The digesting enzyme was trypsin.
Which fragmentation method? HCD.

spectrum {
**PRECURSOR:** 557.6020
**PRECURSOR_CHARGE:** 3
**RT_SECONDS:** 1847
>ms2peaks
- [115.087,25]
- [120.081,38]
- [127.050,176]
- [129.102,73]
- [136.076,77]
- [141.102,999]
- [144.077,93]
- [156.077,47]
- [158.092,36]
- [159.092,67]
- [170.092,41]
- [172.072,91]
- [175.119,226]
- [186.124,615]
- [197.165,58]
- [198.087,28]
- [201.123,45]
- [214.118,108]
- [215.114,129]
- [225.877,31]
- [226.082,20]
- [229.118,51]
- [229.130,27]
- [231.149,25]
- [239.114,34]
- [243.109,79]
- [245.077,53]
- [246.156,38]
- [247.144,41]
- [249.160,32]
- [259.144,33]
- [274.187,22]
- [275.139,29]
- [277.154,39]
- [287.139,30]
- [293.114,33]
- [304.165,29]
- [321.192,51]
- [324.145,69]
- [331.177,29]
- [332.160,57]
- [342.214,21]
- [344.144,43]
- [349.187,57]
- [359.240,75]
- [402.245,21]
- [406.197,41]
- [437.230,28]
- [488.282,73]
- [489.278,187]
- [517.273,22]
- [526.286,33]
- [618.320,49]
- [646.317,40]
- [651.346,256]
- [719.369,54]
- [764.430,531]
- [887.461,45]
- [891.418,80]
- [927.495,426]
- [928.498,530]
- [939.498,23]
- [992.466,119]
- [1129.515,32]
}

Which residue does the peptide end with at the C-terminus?
It is arginine (R).

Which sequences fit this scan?
(+57.02)-NALWHTGDTESQVR
Match confidence: probable

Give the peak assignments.
a(1) (144.077), y(1)-NH3 (158.092), imm. W (159.092), b(1) (172.072), y(1) (175.119), a(2) (215.114), b(2)-NH3 (226.082), b(2) (243.109), y(2) (274.187), y(3) (402.245), y(4) (489.278), y(5) (618.320), y(6) (719.369), y(8) (891.418), y(9) (992.466), y(10) (1129.515)

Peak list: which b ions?
b1 and b2.

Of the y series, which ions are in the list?
y1, y2, y3, y4, y5, y6, y8, y9 and y10.

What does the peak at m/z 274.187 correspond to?
You are looking at y(2) at m/z 274.187, which corresponds to the last 2 residues (VR), charge 1+.

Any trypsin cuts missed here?
There are none.